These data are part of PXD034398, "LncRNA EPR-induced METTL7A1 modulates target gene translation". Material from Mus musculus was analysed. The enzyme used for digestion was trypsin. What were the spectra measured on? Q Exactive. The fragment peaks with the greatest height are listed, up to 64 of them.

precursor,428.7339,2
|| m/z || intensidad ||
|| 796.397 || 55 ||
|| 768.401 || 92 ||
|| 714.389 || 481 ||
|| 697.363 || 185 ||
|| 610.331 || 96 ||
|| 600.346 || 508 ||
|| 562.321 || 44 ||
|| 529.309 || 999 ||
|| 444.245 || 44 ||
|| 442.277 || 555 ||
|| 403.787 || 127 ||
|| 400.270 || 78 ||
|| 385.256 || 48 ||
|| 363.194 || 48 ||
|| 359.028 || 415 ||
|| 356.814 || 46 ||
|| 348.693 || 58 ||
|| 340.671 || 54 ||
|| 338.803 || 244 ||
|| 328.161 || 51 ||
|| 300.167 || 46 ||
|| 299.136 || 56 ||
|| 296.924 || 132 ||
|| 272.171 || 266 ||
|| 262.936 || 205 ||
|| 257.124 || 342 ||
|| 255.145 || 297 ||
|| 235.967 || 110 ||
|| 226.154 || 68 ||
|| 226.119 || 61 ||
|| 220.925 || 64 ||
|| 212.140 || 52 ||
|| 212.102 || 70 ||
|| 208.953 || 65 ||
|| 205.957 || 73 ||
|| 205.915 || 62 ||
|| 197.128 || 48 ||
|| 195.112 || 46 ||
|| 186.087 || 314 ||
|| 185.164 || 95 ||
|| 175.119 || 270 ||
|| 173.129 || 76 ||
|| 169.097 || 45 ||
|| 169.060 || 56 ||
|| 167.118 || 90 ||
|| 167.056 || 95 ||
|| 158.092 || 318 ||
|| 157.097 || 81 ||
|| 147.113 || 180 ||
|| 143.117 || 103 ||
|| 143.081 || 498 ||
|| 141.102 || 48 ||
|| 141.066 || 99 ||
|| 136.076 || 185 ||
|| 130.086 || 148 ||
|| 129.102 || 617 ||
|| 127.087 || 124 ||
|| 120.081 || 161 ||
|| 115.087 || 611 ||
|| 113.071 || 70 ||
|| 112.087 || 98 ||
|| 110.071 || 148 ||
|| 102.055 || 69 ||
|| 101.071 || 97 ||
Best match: AANASGLPR (0.99)
Mods: none; Molecular formula: C35H61N13O12; Mass error: -3.5 ppm; Bond coverage: 7 of 8; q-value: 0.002; Protein match: SH3 domain-binding protein 4 (Sh3bp4, Q921I6); Measured neutral mass: 855.453 Da; Order not fixed by the main ion series: none
Peak labels:
- 175.119: y1
- 272.171: y2
- 385.256: y3
- 442.277: y4
- 529.309: y5
- 600.346: y6
- 714.389: y7
- 143.081: b2
- 257.124: b3
- 328.161: b4
- 158.092: y1-NH3
- 255.145: y2-NH3
- 697.363: y7-NH3
- 348.693: y7-H2O 2+
- 768.401: y8-NH3
- 115.087: a2
- 300.167: a4
- 186.087: int(AN)
- 112.087: immonium R-NH3